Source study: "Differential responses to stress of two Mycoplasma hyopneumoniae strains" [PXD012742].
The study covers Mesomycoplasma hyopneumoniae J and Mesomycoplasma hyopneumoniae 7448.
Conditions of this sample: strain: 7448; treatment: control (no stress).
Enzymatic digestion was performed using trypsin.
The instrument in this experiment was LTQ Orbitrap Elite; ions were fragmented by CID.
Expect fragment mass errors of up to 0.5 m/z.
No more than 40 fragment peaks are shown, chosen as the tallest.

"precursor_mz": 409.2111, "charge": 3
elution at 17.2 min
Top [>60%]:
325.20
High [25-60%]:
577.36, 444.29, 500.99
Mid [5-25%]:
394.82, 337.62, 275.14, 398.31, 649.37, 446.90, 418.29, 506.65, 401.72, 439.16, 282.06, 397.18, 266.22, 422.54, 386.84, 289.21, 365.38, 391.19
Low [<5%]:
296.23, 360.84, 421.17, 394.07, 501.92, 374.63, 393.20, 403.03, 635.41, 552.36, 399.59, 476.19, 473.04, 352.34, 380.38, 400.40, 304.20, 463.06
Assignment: SRFSVPMVM(ox)R (0.95)
Elemental formula: C52H88N16O14S2
Theoretical neutral mass: 1224.6107 Da
Error: +0.6 ppm
Intensity explained: 43%
Backbone bonds with an ion: 4 of 9
From protein: Pyruvate dehydrogenase (pdhB, Q4AAL7)
Residues: 112-121
Fragment annotation: 325.20 y5(2+); 337.62 b6(2+); 391.19 b3; 418.29 y7(2+); 421.17 y3; 552.36 y4; 577.36 b5; 649.37 y5